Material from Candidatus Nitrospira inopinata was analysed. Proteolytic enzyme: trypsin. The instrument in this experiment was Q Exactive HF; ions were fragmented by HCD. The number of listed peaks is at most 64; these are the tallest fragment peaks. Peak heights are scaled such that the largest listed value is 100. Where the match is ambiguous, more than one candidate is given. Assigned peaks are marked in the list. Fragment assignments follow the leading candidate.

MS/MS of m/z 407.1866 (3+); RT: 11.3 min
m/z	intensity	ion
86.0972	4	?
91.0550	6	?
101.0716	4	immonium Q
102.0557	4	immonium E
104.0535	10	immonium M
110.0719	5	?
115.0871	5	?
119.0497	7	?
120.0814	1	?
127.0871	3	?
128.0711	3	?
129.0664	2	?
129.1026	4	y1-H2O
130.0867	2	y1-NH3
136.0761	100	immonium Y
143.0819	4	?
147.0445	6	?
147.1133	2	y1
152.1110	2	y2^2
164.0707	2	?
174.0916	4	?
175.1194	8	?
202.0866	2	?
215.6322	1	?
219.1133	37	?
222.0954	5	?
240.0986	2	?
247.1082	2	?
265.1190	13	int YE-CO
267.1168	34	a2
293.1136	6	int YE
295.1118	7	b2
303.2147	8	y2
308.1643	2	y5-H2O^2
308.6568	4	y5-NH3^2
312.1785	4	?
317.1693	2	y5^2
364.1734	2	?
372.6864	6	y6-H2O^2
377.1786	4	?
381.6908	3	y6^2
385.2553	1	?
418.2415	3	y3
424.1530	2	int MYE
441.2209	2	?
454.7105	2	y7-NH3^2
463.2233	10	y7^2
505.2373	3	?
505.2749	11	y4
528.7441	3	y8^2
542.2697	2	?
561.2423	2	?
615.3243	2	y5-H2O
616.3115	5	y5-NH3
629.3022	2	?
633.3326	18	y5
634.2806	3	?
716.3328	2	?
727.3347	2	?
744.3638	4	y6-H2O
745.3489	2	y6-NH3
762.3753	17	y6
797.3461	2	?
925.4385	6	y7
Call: YMYEQSDRK (0.99)
Modified residues: none | Elemental formula: C52H78N14O18S | Calculated mass: 1218.5339 Da | Precursor mass error: +3.3 ppm | Cleavages seen: 8 of 8 | Measured neutral mass: 1218.538 Da